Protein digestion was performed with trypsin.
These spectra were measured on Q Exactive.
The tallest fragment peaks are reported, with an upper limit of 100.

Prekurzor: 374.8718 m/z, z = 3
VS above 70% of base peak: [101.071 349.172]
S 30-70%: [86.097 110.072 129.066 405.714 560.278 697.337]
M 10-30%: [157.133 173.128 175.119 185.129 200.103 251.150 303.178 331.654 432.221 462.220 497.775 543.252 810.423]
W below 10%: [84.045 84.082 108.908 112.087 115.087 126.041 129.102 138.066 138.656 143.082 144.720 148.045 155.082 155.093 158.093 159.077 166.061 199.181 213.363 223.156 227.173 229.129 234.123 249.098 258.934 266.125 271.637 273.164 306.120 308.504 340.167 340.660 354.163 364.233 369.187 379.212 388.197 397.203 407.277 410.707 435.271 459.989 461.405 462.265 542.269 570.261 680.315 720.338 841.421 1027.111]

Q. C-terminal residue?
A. R, that is, arginine.

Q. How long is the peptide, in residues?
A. Number of residues: 11.

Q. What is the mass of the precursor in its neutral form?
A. 1121.594 Da. Working: subtract the proton mass 1.00728 from the m/z, then multiply by 3.

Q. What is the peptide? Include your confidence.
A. GAALLHQEGAR (99%)

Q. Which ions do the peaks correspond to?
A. {"101.071": "a2+", "349.172": "y6++", "560.278": "y5+", "86.097": "immonium L/I", "129.066": "b2+", "110.072": "immonium H", "697.337": "y6+", "405.714": "y7++", "157.133": "int(AL-CO)", "497.775": "y9++", "185.129": "int(AL)", "432.221": "y4+", "251.150": "int(LH)", "303.178": "y3+", "200.103": "b3+", "810.423": "y7+", "175.119": "y1+", "543.252": "y5-NH3+", "115.087": "int(AA-CO)", "223.156": "int(LH-CO)", "542.269": "y5-H2O+", "266.125": "int(HQ)", "364.233": "int(LLH)", "143.082": "int(AA)", "158.093": "y1-NH3+", "435.271": "int(ALLH)", "397.203": "y7-NH3++", "379.212": "int(LHQ)", "112.087": "immonium R-NH3", "340.660": "y6-NH3++", "680.315": "y6-NH3+", "84.045": "immonium E-H2O", "271.637": "y5-H2O++", "273.164": "b6-H2O++", "340.167": "y6-H2O++", "308.504": "y8+++", "229.129": "y2-NH3+"}